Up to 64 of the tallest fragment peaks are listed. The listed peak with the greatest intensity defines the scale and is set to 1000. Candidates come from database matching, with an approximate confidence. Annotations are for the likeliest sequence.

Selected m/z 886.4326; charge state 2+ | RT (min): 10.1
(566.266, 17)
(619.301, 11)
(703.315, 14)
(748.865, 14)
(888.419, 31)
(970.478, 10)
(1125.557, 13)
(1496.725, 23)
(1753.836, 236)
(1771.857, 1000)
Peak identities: y5 at 566.266, y6 at 703.315, y10 at 1125.557, y14 at 1496.725, y14^2 at 748.865, b9 at 970.478, precursor at 1771.857
Possible identities:
1. QFATAQHVSVHGYNGR (confidence 90%)
Modified residues: none; Chemical formula: C77H114N26O23; Precursor error: -2.5 ppm; Matched intensity: 80%; Bond coverage: 5 of 15; Protein: Uncharacterized protein (Amuc_1656, B2UM31); Neutral mass: 1770.851 Da; Order not fixed by the main ion series: Q1-F2, A3-Q6, H7-S9, G12-R16

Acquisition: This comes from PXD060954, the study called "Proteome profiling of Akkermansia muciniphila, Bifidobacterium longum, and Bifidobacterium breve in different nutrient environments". The sample is from Akkermansia muciniphila ATCC BAA-835. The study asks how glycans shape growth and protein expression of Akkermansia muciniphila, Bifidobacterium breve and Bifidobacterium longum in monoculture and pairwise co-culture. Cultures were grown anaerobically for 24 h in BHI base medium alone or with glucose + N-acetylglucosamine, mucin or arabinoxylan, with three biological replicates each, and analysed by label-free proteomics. Cell pellets lysed in 8 M urea, reduced, FASP alkylation and trypsin digestion, C18 ZipTip desalting; nanoElute C18 (25 cm Aurora) separation on a timsTOF Pro in positive DDA-PASEF mode; spectral counting (NSAF) quantification. Sample conditions: strain: ATCC BAA-835; treatment: monoculture; medium: BHI base medium; material: cell pellet; time: 24 h. The proteins underwent trypsin digestion. MS instrument: timsTOF Pro.